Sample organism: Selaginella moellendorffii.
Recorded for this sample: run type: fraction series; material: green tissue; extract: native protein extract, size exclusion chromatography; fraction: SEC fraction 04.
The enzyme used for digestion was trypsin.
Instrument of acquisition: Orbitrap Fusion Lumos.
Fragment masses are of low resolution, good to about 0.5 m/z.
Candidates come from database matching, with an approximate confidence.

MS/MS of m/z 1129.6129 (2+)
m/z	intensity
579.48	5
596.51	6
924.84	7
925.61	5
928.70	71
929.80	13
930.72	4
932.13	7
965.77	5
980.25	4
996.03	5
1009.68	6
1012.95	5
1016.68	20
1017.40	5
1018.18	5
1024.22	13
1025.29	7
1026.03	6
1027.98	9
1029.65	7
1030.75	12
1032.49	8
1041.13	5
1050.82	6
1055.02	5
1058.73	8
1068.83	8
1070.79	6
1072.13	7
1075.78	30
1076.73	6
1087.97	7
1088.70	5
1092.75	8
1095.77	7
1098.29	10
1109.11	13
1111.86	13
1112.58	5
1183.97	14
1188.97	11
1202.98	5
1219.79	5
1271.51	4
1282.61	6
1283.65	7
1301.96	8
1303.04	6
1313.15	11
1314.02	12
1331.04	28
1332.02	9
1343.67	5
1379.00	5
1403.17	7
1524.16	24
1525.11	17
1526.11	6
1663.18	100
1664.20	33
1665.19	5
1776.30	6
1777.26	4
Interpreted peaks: y10 at 928.70 | y11 at 1075.78 | y12 at 1188.97 | y13 at 1301.96 | y14 at 1403.17 | y16 at 1663.18 | y17 at 1776.30 | y20(2+) at 1050.82 | b6 at 596.51 | b10 at 1070.79 | b11 at 1183.97 | b12 at 1331.04 | y11-17 at 1058.73 | b6-17 at 579.48 | b12-17 at 1314.02 | y11 M+1 at 1076.73 | b12 M+1 at 1332.02 | y16 M+1 at 1664.20 | y17 M+1 at 1777.26
Peptide matches: {"TGPVQIPYTLLFPSSGPGLTGR": "probable, 90%"}
Chemical formula: C104H164N26O30
Precursor error: +0.3 ppm
Share of listed intensity explained: 51%
Bonds covered: 8 of 21
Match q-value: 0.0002
Neutral mass: 2257.211 Da